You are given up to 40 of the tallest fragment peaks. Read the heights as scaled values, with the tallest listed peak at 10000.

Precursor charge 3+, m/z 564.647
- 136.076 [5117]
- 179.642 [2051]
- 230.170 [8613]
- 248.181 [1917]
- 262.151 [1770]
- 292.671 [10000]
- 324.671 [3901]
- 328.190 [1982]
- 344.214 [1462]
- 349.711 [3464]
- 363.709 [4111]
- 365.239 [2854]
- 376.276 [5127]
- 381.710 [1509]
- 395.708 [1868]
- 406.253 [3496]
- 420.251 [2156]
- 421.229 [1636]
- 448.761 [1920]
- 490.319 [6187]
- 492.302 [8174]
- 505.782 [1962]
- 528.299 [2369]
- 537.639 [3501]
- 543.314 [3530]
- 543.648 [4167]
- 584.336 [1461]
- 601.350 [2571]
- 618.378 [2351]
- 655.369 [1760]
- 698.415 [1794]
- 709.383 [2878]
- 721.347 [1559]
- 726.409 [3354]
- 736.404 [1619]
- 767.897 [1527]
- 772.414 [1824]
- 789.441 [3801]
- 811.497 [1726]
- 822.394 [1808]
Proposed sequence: (tmt)-RM(ox)DAAIGNQNK(tmt)
Conf.: 99%
PTMs: a TMT 6/10/11-plex tag on the N-terminus, oxidation on M2 and a TMT 6/10/11-plex tag on K11 | Theoretical neutral mass: 1690.9190 Da | Explained intensity: 40% | Bond coverage: 6 of 10 | Precursor neutral mass: 1690.919 Da | Order not shown by the fragments: R1-D3, G7-N8
What each peak is: y1 (376.276); y2 (490.319); y3 (618.378); y5 (789.441); b3^2 (324.671); b5^2 (395.708); y3-NH3 (601.350); y5-NH3 (772.414); b3-CH4SO (584.336); b4-CH4SO (655.369); b5-CH4SO (726.409); precursor-CH4SO^3 (543.314); tag ion (230.170); precursor-CH4SO^3 isotope (543.648)

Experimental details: Sample from Rattus norvegicus. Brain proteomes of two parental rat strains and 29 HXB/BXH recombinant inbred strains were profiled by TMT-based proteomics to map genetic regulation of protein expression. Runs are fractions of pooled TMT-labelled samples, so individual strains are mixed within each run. The sample: material: whole brain. Peptides were produced with trypsin as the protease. The instrument was Orbitrap Fusion, and the fragmentation method was HCD.